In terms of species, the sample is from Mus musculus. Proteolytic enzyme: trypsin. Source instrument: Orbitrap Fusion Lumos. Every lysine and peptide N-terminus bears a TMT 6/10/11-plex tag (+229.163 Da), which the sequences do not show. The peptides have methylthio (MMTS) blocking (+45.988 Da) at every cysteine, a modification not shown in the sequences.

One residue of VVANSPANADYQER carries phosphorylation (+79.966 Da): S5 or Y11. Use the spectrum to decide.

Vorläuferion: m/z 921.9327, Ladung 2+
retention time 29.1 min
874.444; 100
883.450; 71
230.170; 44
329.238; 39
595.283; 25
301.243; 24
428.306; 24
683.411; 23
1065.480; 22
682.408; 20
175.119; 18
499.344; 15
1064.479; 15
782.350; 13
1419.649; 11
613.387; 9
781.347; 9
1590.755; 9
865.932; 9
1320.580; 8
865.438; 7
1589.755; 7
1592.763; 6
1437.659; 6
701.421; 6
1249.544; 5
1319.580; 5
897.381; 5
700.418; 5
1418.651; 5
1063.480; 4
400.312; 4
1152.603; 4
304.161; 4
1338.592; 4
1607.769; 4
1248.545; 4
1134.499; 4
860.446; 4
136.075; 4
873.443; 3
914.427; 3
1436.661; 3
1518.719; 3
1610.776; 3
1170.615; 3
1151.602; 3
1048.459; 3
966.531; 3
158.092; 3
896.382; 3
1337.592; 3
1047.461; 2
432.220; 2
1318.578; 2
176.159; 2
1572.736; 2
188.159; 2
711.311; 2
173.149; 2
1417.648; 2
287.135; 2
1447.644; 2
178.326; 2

The signal assigned to y4 at 595.283, y6 at 781.347 and y9 at 1063.480 is compatible with S5 and not with Y11. Site: S5. Peptide: VVANS(ph)PANADYQER.

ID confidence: almost certain
What each peak is:
* 136.075 = immonium Y
* 158.092 = y1-NH3
* 175.119 = y1
* 230.170 = cleaved tag
* 287.135 = y2-NH3
* 301.243 = a1
* 304.161 = y2
* 329.238 = b1
* 400.312 = a2
* 428.306 = b2
* 432.220 = y3
* 499.344 = b3
* 595.283 = y4
* 613.387 = b4
* 682.408 = b5-H3PO4
* 781.347 = y6
* 1063.480 = y9